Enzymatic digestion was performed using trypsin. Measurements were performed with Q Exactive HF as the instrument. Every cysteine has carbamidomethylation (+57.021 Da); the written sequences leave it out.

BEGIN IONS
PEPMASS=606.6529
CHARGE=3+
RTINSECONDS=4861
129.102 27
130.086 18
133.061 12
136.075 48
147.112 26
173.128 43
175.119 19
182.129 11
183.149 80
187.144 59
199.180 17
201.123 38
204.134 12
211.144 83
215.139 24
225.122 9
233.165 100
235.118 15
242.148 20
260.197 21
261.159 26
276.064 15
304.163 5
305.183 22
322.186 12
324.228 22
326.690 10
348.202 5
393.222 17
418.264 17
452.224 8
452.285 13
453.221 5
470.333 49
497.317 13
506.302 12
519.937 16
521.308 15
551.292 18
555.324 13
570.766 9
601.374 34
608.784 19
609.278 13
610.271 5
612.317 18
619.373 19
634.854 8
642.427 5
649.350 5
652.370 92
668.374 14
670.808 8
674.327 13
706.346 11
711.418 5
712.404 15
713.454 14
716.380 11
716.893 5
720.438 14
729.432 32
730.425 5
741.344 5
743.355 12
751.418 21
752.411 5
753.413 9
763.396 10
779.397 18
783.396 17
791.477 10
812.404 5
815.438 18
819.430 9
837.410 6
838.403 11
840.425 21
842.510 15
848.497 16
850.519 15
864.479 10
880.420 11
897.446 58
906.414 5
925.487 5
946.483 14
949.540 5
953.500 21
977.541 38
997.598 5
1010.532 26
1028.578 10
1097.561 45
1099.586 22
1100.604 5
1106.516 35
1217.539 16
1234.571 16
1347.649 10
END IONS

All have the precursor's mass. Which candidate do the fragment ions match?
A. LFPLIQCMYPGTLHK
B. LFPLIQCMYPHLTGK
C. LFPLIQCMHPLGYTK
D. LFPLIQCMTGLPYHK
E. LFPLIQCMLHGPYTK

Choose B, LFPLIQCMYPHLTGK. Per candidate, the matched b and y ions number 12 for A, 15 for B, 9 for C, 9 for D and 9 for E.

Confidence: 0.99
Annotated peaks:
147.112 y1
204.134 y2
305.183 y3
418.264 y4
555.324 y5
652.370 y6
326.690 y6 2+
815.438 y7
946.483 y8
1106.516 y9
1234.571 y10
1347.649 y11
674.327 y11 2+
779.397 y13 2+
519.937 y13 3+
261.159 b2
129.102 y1-H2O
130.086 y1-NH3
201.123 y4-NH3 2+
1217.539 y10-NH3
608.784 y10-H2O 2+
609.278 y10-NH3 2+
233.165 a2
324.228 int PLI
348.202 int PHL
452.285 int PLIQ
612.317 int PLIQC
743.355 int PLIQCM
136.075 imm. Y
Probable second peptide in the scan: TLLAHAIAGELQMPLLK [z=3] - b2 215.139, y2 260.197, y4 470.333, y5 601.374, b7 720.438, y6 729.432, b8 791.477, y7 842.510, b9 848.497, b10 977.541, y9 1028.578